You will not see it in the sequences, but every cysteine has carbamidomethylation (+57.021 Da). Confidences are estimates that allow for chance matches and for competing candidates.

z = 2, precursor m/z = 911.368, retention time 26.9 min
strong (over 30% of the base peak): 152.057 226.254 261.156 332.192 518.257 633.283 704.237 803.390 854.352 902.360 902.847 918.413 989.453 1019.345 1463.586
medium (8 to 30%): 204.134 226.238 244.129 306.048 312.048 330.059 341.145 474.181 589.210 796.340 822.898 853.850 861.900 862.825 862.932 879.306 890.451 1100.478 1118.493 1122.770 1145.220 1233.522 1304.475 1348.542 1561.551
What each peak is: y2 +GK = 204.13; y3 +G = 261.16; y4 +A = 332.19; y6 +GE = 518.26; y7 +D = 633.28; y9 +GL = 803.39; y10 +D = 918.41; y11 +A = 989.45; y12 +E = 1118.49; y13 +D = 1233.52; y14 +D = 1348.54; y15 +D = 1463.59; y16++ +K = 796.34; y17++ +D = 853.85; b4 = 474.18; b5 +D = 589.21; b6 +D = 704.24; b9 +EAD = 1019.35; b12 +GLD = 1304.48; y3-NH3 = 244.13; y12-H2O = 1100.48; b3-H2O = 341.15; precursor-H2O++ = 902.36; precursor-NH3++ = 902.85; y17++ isotope = 854.35
Rank 1: DDKDDDEADGLDGEAGGK [0.99]
Modifications: none | Monoisotopic mass: 1820.7184 Da | Protein match: Nascent polypeptide-associated complex subunit alpha-like protein 1 (At3g12390, Q9LHG9) | Observed mass: 1820.721 Da | Specificity: one end was not made by the enzyme | Residues whose order the peaks leave open: G10-L11, G13-E14, G17-K18

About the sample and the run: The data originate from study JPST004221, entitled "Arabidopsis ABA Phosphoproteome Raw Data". Sample origin: Arabidopsis thaliana. Sample conditions: strain: Col-0; genotype: wild type; material: shoot; treatment: abscisic acid (ABA); dose: 50 µM; time: 90 min; extract: phosphopeptide enrichment (HAMMOC). The proteins were cleaved with trypsin. Peptides were fragmented with HCD and the spectra were recorded on Q Exactive.